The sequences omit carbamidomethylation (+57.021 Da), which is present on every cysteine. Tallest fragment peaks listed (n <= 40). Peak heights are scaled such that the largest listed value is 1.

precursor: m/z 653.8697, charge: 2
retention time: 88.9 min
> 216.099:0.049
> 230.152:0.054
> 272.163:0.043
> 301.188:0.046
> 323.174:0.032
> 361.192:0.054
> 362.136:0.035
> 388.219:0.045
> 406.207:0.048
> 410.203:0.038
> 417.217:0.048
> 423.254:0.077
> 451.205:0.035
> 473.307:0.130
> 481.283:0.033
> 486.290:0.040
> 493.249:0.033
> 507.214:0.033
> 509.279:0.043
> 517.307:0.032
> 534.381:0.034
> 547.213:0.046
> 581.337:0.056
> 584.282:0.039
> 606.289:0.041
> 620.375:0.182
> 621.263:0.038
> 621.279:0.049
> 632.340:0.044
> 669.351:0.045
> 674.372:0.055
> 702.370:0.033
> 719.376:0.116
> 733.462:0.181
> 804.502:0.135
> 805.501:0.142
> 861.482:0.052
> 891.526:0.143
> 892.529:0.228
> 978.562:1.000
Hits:
1. AGSLSSAIFNVLK, probability 99%
Molecular formula: C59H99N15O18 | Error: -3.4 ppm | Matched intensity: 53% | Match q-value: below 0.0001 | Source protein: Protein bem46 (bem46, P54069) | Location: 2-14 | Protein's organism: Schizosaccharomyces pombe | Precursor neutral mass: 1305.725 Da
Peaks accounted for: b(3) at 216.10 | y(4) at 473.31 | y(11)-NH3^2+ at 581.34 | y(5) at 620.38 | b(8)-H2O at 669.35 | y(6) at 733.46 | y(7) at 804.50 | y(8) at 891.53 | y(9) at 978.56

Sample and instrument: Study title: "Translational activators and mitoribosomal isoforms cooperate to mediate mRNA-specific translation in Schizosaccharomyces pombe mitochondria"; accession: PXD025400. The analysed material came from Schizosaccharomyces pombe 927. The peptides come from proteins digested with trypsin. MS instrument: timsTOF Pro.